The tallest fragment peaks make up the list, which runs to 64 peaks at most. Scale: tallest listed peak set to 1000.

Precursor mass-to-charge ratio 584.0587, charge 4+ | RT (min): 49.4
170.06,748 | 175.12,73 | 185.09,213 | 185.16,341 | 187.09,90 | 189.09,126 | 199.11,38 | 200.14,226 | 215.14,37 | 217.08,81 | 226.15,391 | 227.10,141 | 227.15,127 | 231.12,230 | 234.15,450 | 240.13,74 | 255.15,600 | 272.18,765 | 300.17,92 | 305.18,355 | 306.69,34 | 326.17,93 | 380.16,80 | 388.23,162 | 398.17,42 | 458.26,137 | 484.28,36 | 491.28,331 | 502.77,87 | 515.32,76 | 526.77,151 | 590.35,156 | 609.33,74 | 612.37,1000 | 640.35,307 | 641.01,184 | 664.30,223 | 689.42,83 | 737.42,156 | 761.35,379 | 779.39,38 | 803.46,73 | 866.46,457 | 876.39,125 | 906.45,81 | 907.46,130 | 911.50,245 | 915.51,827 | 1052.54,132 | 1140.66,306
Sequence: WLDPSEAEKHPKPEVVSVASK - 99%
Precursor mass error: -0.3 ppm
From protein: Signal peptidase complex subunit 1 (At2g22425, Q944J0)
Organism: Arabidopsis thaliana
Residues whose order the peaks leave open: W1-L2, S5-E6, A7-H10, P11-K12, P13-E14, S17-V18, S20-K21
Fragment ions: 234.15 [y2] | 272.18 [a2] | 300.17 [b2] | 305.18 [y3] | 326.17 [internal-LDP] | 458.26 [y9++] | 491.28 [y5] | 590.35 [y6] | 640.35 [y18+++] | 689.42 [y7] | 803.46 [y15++] | 911.50 [y17++] | 915.51 [y9] | 1140.66 [y11]

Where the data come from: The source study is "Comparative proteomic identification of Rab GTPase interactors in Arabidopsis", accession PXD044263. Organism of origin: Arabidopsis thaliana. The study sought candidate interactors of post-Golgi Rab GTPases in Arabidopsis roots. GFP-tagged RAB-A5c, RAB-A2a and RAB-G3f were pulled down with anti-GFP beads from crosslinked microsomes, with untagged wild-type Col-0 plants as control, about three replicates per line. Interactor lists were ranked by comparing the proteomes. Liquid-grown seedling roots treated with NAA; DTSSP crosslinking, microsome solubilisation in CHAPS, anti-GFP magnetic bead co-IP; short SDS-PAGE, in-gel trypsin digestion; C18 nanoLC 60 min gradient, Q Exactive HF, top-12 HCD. Conditions of this sample: strain: Col-0; material: roots; treatment: naphthyl acetic acid; dose: 5 µM; time: 3 days after treatment (17 days growth); medium: 0.3x Murashige and Skoog, 1% sucrose, liquid; extract: anti-GFP co-immunoprecipitation of crosslinked microsomes. Proteins were proteolysed with trypsin.